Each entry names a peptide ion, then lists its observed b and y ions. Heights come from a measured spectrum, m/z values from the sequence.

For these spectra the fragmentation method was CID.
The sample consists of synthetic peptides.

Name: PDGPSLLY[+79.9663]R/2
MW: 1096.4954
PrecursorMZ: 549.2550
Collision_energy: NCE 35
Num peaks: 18
175.119 3 y1
213.087 21 b2
270.108 17 b3
367.161 3 b4
414.704 8 y6++
418.149 37 y2
443.215 22 y7++
454.193 6 b5
500.729 18 y8++
531.233 100 y3
567.277 5 b6
644.317 27 y4
680.361 8 b7
731.349 19 y5
828.402 35 y6
885.423 85 y7
923.391 5 b8
1000.450 24 y8

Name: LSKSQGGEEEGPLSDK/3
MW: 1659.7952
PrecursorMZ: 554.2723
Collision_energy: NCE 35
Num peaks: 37
201.123 7 b2
262.140 11 y2
280.158 7 y5++
308.669 6 y6++
329.218 4 b3
329.680 1 b7++
349.172 39 y3
373.190 6 y7++
394.201 14 b8++
416.250 2 b4
437.711 7 y8++
458.722 28 b9++
462.256 8 y4
502.233 5 y9++
523.243 64 b10++
530.743 4 y10++
544.309 12 b5
559.309 15 y5
600.281 3 b12++
601.330 6 b6
616.330 100 y6
623.283 2 y12++
656.823 17 b13++
658.352 12 b7
666.799 9 y13++
700.339 7 b14++
730.847 60 y14++
745.373 58 y7
757.852 7 b15++
774.363 42 y15++
787.394 20 b8
874.415 26 y8
916.437 8 b9
1003.458 2 y9
1045.480 3 b10
1102.501 2 b11
1117.501 1 y11

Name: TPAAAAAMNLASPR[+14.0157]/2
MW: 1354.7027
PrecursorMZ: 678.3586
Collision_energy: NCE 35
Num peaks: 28
199.108 2 b2
270.145 2 b3
286.187 42 y2
341.182 8 b4
373.219 100 y3
412.219 18 b5
444.257 26 y4
472.753 6 y9++
483.256 14 b6
508.271 5 y10++
543.790 2 y11++
554.293 40 b7
557.341 13 y5
579.308 4 y12++
627.835 6 y13++
671.383 37 y6
685.334 1 b8
799.377 5 b9
802.424 39 y7
873.461 46 y8
912.461 19 b10
944.498 44 y9
983.498 96 b11
1015.535 20 y10
1070.530 50 b12
1086.572 10 y11
1157.609 4 y12
1167.583 6 b13

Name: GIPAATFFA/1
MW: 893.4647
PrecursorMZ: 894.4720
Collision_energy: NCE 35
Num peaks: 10
339.203 2 b4
410.240 4 b5
485.239 2 y4
511.287 12 b6
556.277 5 y5
627.314 1 y6
658.356 47 b7
724.366 100 y7
805.424 82 b8
837.451 8 y8

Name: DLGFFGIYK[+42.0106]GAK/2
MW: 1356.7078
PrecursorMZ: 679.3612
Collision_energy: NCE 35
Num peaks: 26
218.150 2 y2
229.118 7 b2
275.171 13 y3
286.140 16 b3
433.208 20 b4
445.277 16 y4
463.261 5 y8++
536.795 14 y9++
542.279 2 b9++
565.306 31 y10++
570.790 2 b10++
580.277 41 b5
606.308 3 b11++
608.340 48 y5
621.848 4 y11++
637.298 12 b6
721.424 10 y6
750.382 24 b7
778.446 97 y7
913.445 11 b8
925.514 100 y8
1072.583 13 y9
1083.551 19 b9
1129.604 21 y10
1140.572 3 b10
1211.609 21 b11